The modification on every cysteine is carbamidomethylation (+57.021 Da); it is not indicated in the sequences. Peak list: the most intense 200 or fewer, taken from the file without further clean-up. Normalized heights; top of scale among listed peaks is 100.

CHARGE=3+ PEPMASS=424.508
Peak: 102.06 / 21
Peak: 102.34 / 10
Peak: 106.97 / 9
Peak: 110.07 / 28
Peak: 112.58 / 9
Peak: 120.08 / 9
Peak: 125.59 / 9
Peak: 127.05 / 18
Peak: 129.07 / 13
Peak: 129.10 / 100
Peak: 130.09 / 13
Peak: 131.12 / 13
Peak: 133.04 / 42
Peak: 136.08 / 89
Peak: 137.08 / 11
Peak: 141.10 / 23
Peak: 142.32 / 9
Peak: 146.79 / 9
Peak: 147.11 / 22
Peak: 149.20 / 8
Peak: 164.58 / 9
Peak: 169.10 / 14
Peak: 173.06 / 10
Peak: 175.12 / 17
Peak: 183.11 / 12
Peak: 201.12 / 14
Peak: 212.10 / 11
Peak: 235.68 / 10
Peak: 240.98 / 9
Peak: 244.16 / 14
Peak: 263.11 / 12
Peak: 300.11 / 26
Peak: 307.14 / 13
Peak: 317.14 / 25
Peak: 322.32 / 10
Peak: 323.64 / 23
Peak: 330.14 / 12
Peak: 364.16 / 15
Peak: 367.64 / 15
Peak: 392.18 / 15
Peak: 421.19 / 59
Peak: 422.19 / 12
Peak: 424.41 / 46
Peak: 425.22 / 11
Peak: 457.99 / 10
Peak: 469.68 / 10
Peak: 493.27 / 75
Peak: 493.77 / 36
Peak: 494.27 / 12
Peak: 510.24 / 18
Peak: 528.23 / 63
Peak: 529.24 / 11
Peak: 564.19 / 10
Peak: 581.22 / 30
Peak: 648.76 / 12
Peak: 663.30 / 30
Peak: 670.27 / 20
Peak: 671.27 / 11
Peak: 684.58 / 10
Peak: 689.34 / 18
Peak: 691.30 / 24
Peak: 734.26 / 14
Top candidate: CRPNYCGGCK 0.99
Modified residues: only the fixed ones
Formula: C49H78N18O16S3
Theoretical neutral mass: 1270.5005 Da
Share of listed intensity explained: 47%
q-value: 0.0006
Assigned peaks: 147.11 (y1); 307.14 (y2); 364.16 (y3); 421.19 (y4); 581.22 (y5); 317.14 (b2); 528.23 (b4); 691.30 (b5); 129.10 (y1-H2O); 130.09 (y1-NH3); 564.19 (y5-NH3); 469.68 (y8-NH3++); 300.11 (b2-NH3); 133.04 (a1); 663.30 (a5); 136.08 (imm(Y)); 137.08 (imm(Y) isotope); 422.19 (y4 isotope); 529.24 (b4 isotope)

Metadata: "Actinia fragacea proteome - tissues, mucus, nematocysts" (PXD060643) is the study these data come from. The sample under study is from Actinia fragacea. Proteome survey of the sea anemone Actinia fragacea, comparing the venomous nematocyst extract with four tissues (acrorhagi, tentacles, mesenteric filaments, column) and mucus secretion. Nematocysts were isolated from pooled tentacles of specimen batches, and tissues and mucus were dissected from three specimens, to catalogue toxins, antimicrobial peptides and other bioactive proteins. SDT lysis with sonication (tissues homogenised), FASP with trypsin digestion, C18 desalting; nano-LC-MS/MS on PepMap C18 column, Q Exactive HF, positive mode, data-dependent top-15 acquisition. Recorded for this sample: material: nematocysts; extract: SDT buffer protein extract, trypsin digest. Proteolytic enzyme: trypsin. Spectra from Q Exactive HF.